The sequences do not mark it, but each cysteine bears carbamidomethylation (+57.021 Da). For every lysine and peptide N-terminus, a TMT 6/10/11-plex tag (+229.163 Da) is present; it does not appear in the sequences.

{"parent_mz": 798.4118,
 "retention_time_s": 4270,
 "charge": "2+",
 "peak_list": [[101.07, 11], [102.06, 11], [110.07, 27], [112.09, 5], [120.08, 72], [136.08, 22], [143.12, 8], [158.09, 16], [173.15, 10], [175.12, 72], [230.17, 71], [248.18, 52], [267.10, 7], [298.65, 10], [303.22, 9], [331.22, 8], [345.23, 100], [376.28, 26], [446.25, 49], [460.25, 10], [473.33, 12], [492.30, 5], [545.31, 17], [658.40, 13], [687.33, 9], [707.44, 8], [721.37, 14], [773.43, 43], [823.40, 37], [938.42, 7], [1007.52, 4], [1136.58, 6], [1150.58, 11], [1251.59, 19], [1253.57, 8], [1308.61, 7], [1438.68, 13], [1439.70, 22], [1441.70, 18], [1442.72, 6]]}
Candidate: TDVLDFSEDGLR
Est. probability: 99%
Molecular formula: C66[13C]4H111N16[15N]O25
Theoretical neutral mass: 1594.8042 Da
Precursor mass error: +3.1 ppm
Backbone bonds with an ion: 10 of 11
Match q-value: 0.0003
Protein match: Wings apart-like protein homolog (WAPL, A0A669CKI9)
Taxon: Oreochromis niloticus
Peaks accounted for: 102.06 = imm E; 112.09 = imm R-17; 120.08 = imm F; 158.09 = y1-17; 175.12 = y1; 230.17 = cleaved tag; 303.22 = a1; 331.22 = b1; 345.23 = y3; 446.25 = b2; 460.25 = y4; 545.31 = b3; 658.40 = b4; 773.43 = b5; 823.40 = y7; 938.42 = y8; 1007.52 = b7; 1136.58 = b8; 1150.58 = y10; 1251.59 = b9; 1308.61 = b10

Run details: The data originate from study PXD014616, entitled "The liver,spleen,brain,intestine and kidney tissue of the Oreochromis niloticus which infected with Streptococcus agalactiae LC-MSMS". Sample source (organism): Oreochromis niloticus niloticus. Sample conditions: fraction: 5. Protease: trypsin. For these measurements the instrument was Q Exactive and fragmentation was done by HCD.